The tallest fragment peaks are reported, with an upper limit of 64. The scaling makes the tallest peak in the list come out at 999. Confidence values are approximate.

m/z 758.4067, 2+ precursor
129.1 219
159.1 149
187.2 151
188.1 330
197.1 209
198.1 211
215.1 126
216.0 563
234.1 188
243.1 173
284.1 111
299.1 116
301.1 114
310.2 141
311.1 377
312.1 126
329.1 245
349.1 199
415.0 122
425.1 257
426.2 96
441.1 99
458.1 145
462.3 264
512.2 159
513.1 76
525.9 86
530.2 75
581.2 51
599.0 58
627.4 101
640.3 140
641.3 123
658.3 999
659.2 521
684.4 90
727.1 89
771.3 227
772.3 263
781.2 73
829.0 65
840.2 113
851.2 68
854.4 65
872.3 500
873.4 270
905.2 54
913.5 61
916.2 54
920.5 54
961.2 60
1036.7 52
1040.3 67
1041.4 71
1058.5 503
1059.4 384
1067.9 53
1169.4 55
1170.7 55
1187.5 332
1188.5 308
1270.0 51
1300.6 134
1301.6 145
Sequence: NTLEWTLPVIDSK
Certainty: confident, 99%
Other candidates: none close
Modifications: none
Calculated mass: 1514.7981 Da
Share of listed intensity explained: 67%
Bond coverage: 9 of 12
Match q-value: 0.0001
Fragment annotation:
129.1  y1-H2O
159.1  immonium W
188.1  a2
198.1  b2-H2O
216.0  b2
234.1  y2
301.1  a3
311.1  b3-H2O
329.1  b3
349.1  y3
441.1  b4-NH3
458.1  b4
462.3  y4
530.2  y9^2
640.3  y6-H2O
658.3  y6
659.2  y6+i
771.3  y7
854.4  y8-H2O
872.3  y8
873.4  y8+i
1058.5  y9
1059.4  y9+i
1169.4  y10-H2O
1170.7  y10-NH3
1187.5  y10
1188.5  y10+i
1300.6  y11

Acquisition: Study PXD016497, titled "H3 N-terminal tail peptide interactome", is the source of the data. The sample comes from Xenopus laevis. Conditions of this sample: material: egg extract; extract: biotinylated H3.3 N-terminal tail peptide pull-down, streptavidin beads. Proteins were cut into peptides with trypsin. Fragmentation by HCD; spectra measured on Orbitrap Fusion. Fragment m/z values are accurate only to about 0.5.